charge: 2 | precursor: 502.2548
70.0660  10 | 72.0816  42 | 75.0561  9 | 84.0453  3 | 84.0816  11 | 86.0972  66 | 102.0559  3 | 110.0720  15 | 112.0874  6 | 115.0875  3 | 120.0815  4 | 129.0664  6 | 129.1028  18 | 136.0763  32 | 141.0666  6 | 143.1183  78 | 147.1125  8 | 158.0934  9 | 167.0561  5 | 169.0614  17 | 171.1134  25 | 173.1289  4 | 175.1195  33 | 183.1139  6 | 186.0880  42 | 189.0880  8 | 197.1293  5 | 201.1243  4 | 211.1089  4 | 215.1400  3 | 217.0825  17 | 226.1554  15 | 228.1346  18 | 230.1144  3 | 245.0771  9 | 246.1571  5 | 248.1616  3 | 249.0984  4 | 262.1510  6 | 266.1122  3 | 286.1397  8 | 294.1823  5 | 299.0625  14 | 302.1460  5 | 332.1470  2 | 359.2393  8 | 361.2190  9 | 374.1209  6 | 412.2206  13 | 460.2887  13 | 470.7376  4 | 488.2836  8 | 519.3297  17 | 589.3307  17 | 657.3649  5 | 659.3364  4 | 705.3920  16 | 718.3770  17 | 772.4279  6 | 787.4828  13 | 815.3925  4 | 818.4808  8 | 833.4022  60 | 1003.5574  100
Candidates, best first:
1) AVDEEVVSR (99%)
Molecular formula: C41H70N12O17; Calculated monoisotopic mass: 1002.4982 Da; Mass error: -3.1 ppm; Intensity explained: 36%; Bond coverage: 7 of 8; Protein: Protein phosphatase PP2A regulatory subunit A (SMACR_01919, A0A8S8ZHQ9); Location: 276-284; Species: Sordaria macrospora; Precursor neutral mass: 1002.495 Da
Peak identities: [(72.08, "immonium V"), (84.05, "immonium E-H2O"), (102.06, "immonium E"), (112.09, "immonium R-NH3"), (143.12, "a2"), (158.09, "y1-NH3"), (171.11, "b2"), (175.12, "y1"), (262.15, "y2"), (286.14, "b3"), (361.22, "y3"), (374.12, "internal DEE"), (460.29, "y4"), (589.33, "y5"), (718.38, "y6"), (815.39, "y7-H2O"), (833.40, "y7")]

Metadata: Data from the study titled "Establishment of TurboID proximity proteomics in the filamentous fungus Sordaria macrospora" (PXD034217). The origin of the sample is Sordaria macrospora. The study establishes TurboID-based proximity labeling (BioID) in the filamentous fungus Sordaria macrospora, using the STRIPAK complex interactor SCI1 as bait. Four biological replicates of a deletion strain complemented with SCI1-TurboID and four of a control strain expressing free TurboID were biotin-boosted, and biotinylated proteins were affinity-enriched and quantified label-free. Protease used: trypsin. Acquired on Q Exactive HF. Charge deconvolution was applied to those fragments whose charge was readable.